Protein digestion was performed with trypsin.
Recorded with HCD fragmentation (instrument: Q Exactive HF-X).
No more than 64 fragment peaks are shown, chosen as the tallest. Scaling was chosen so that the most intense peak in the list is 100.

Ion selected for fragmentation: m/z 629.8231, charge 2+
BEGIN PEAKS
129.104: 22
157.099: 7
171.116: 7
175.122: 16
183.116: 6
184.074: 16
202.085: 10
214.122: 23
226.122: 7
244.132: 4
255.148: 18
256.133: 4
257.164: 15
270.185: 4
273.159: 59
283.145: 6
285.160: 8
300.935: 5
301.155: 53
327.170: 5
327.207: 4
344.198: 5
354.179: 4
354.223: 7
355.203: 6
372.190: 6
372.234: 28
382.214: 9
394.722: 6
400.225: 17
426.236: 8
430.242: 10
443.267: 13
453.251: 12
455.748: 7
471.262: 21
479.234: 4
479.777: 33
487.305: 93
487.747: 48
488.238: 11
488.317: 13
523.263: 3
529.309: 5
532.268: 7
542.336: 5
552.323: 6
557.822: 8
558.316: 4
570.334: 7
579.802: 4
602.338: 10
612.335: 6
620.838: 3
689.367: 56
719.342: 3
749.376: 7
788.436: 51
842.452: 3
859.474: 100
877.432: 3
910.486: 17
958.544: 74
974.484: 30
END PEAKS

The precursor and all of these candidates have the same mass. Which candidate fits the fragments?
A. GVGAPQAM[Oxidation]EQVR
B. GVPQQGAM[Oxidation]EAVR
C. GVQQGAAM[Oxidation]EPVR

GVGAPQAM[Oxidation]EQVR (A). The b and y ion matches total 10 for A, 5 for B and 5 for C.

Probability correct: 98%
Interpreted peaks: 129.104 -> a2 | 157.099 -> b2 | 175.122 -> y1 | 214.122 -> b3 | 257.164 -> y2-17 | 285.160 -> b4 | 382.214 -> b5 | 455.748 -> y8-64^2 | 479.234 -> y8-17^2 | 487.747 -> y8^2 | 523.263 -> y9^2 | 749.376 -> y6 | 877.432 -> y7 | 910.486 -> y8-64 | 974.484 -> y8